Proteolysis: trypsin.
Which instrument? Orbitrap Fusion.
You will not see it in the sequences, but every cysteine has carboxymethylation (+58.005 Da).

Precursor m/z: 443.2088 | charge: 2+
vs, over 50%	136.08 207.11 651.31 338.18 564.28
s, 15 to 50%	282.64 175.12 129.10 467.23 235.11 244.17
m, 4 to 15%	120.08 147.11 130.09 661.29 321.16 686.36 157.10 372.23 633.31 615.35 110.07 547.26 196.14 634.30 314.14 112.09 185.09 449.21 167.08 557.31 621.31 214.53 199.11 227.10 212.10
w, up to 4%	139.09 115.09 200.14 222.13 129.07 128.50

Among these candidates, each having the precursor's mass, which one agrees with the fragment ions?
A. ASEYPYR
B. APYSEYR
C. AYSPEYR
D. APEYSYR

Answer: C, AYSPEYR. Matching the b and y ions to the spectrum gives 2 for A, 3 for B, 7 for C and 2 for D.

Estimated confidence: confident
Matched peaks: {"y1+": 175.12, "y2+": 338.18, "y3+": 467.23, "y4+": 564.28, "y4++": 282.64, "y5+": 651.31, "b2+": 235.11, "y2-NH3+": 321.16, "y3-H2O+": 449.21, "y4-NH3+": 547.26, "y5-H2O+": 633.31, "a2+": 207.11, "internal-SP-CO": 157.10, "internal-SP-H2O": 167.08, "internal-SP": 185.09, "internal-PE-CO": 199.11, "internal-PE": 227.10, "internal-SPE": 314.14, "immonium R-NH3": 112.09, "immonium Y": 136.08}